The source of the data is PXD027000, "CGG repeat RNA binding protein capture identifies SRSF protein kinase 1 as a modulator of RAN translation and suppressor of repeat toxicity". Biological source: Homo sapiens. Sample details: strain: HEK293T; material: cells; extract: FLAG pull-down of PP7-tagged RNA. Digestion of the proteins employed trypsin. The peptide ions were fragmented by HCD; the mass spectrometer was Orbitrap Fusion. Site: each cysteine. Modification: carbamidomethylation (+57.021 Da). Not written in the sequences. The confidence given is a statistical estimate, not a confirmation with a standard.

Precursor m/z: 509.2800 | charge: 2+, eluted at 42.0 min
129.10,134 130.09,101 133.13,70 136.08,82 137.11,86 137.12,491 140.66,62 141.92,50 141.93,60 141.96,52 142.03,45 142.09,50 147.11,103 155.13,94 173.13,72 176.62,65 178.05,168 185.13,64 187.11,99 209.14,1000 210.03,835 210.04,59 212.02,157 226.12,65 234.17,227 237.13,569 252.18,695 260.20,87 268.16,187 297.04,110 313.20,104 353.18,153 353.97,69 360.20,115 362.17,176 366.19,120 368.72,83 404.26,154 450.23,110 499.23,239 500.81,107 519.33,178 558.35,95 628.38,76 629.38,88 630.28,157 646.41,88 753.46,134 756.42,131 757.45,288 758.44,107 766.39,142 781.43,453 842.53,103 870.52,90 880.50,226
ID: HVFDMK(+8.01)PK(+8.01)
Chance of being right: 99%
PTMs: a heavy SILAC label on K6 and a heavy SILAC label on K8
Precursor error: +0.6 ppm
Cleavages seen: 6 of 7
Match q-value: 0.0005
Measured neutral mass: 1016.545 Da
Peak assignments:
y1-H2O 137.12
y1 155.13
a2 209.14
y2-H2O 234.17
b2 237.13
y2 252.18
internal VFD 362.17
b3-H2O 366.19
b4 499.23
y4 519.33
b5 630.28
b6 766.39
y6 781.43
y7 880.50